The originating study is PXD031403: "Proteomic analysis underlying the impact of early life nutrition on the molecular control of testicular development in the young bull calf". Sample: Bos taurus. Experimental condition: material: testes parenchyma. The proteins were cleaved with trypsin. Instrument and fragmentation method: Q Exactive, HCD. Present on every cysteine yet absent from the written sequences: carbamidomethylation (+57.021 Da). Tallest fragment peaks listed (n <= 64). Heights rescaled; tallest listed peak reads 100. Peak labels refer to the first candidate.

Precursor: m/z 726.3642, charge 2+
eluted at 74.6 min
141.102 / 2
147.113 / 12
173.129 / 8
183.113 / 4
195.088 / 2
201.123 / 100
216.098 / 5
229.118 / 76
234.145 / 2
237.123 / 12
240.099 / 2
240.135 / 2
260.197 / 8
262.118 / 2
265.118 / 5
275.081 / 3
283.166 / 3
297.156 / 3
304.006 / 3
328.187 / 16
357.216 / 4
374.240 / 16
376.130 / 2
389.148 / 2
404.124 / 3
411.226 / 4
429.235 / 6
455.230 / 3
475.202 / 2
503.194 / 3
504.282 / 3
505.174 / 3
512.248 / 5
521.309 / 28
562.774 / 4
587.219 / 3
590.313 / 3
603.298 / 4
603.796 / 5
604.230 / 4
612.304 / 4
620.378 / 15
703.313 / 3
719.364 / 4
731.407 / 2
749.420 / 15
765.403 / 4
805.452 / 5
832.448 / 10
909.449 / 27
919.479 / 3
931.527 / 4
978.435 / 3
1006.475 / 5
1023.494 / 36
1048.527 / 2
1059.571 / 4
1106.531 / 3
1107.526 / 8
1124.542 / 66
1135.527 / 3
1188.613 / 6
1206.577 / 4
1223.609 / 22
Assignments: y1 147.113 | a2 201.123 | internal TN 216.098 | b2 229.118 | y2 260.197 | internal FN 262.118 | internal NC 275.081 | b3 328.187 | y3-NH3 357.216 | y3 374.240 | internal TNC 376.130 | internal CEV 389.148 | internal NCE 404.124 | b4-H2O 411.226 | b4 429.235 | y7²⁺ 455.230 | internal NCEV 503.194 | y4-NH3 504.282 | internal TNCE 505.174 | y8²⁺ 512.248 | y4 521.309 | y9²⁺ 562.774 | y10-H2O²⁺ 603.298 | y10-NH3²⁺ 603.796 | y10²⁺ 612.304 | y5 620.378 | b6 703.313 | y6-H2O 731.407 | y6 749.420 | y7 909.449 | y8-NH3 1006.475 | y8 1023.494 | y9-H2O 1106.531 | y9 1124.542 | y10-NH3 1206.577 | y10 1223.609
Best hit: DIVTNCEVFNLK, probability 0.99
Precursor mass error: +0.8 ppm; Bonds covered: 10 of 11; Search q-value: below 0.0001; Stretches of unproven order: D1-I2